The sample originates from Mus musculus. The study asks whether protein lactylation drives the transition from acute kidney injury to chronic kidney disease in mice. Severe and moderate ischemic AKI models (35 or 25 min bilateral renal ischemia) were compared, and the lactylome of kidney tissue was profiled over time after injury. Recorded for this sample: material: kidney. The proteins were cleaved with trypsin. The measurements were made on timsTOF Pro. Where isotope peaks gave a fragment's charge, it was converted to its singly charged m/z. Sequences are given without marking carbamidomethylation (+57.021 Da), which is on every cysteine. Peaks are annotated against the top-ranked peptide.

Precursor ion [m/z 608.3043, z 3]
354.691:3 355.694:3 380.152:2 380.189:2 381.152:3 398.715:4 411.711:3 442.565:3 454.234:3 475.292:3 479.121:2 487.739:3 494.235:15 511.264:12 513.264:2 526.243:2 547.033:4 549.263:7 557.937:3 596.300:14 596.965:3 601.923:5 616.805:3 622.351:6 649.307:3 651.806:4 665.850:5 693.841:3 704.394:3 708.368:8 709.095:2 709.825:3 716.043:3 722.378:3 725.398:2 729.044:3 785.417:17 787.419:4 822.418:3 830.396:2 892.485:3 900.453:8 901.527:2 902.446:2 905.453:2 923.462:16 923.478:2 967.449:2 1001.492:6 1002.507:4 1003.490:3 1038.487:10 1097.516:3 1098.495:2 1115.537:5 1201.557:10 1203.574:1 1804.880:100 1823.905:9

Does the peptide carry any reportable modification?
Yes. To report: hydroxyisobutyrylation on K6.

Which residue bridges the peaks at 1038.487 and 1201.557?
The two peaks differ by 163.070; this matches tyrosine (Y), residue mass 163.063.

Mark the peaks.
[(354.691, "b6²⁺"), (381.152, "b4"), (411.711, "b7²⁺"), (475.292, "y4"), (494.235, "b5"), (549.263, "y9-H2O²⁺"), (622.351, "y5"), (708.368, "b6"), (709.825, "b12-NH3²⁺"), (785.417, "y6"), (822.418, "b7"), (830.396, "b14-NH3²⁺"), (900.453, "y7"), (905.453, "b8-H2O"), (923.462, "b8"), (1001.492, "y8"), (1038.487, "b9"), (1097.516, "y9-H2O"), (1098.495, "y9-NH3"), (1115.537, "y9"), (1201.557, "b10")]

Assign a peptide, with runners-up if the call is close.
HDGALK[hydroxyisobutyryl]NTDYFSQLK 0.90

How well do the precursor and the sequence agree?
theoretical_mz=608.3039; error=+0.7 ppm.

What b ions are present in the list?
b4, b5, b6, b7, b8, b9 and b10.